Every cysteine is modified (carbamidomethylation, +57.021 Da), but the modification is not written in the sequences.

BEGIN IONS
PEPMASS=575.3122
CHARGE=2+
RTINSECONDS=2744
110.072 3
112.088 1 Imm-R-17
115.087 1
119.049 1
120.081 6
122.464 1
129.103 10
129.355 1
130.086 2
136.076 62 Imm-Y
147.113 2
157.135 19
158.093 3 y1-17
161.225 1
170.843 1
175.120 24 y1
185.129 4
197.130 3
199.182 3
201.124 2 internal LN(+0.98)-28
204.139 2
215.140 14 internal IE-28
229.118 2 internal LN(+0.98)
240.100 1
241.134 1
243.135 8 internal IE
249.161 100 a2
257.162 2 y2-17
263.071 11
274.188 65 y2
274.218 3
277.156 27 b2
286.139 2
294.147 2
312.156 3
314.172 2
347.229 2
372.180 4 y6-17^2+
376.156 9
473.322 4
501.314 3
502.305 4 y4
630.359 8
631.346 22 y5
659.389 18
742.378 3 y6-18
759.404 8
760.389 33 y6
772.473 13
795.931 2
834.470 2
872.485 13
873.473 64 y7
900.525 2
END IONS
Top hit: YIIEELN(+0.98)VR
P(correct): 0.99
Modified residues: deamidation on N7
Error: +1.8 ppm
Matched intensity: 72%
Bond coverage: 6 of 8
Protein match: Isoleucine--tRNA ligase, cytoplasmic (IARS1, P41252)
Protein positions: 869-877
Taxon: Homo sapiens

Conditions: This one is from Homo sapiens. Peptides were generated by digestion with trypsin. Fragmentation | HCD.